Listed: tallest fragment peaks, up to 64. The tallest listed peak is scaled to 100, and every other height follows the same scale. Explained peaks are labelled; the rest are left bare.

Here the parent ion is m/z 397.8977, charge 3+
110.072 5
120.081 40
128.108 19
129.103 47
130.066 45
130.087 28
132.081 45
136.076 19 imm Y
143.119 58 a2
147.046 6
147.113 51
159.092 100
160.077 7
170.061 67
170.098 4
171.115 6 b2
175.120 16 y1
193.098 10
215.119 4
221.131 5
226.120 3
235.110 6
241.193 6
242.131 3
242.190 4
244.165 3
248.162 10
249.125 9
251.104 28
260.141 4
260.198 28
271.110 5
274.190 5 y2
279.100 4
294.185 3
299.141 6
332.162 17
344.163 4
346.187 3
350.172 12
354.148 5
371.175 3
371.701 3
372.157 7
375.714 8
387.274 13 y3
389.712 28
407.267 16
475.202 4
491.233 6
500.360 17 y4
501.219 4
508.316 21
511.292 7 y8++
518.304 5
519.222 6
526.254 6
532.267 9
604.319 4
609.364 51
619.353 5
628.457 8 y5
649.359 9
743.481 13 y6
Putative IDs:
* GIDYDKLIVR: very high, 99%
Modified residues: none
Elemental formula: C54H90N14O16
Calculated mass: 1190.6659 Da
Bonds covered: 7 of 9
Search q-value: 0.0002
From protein: Tryptophan--tRNA ligase, cytoplasmic (WARS1, P23381)
Measured neutral mass: 1190.671 Da
Order not shown by the fragments: G1-I2, D3-Y4

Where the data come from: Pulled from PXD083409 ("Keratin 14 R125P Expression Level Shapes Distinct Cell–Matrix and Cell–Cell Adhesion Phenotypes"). Organism(s): Homo sapiens. Conditions of this sample: material: integrin adhesion complexes from keratinocytes; time: 72 h culture; extract: DTBP-crosslinked integrin adhesion complex isolation, in-gel trypsin digestion. Protease used: trypsin. Which instrument? Q Exactive HF.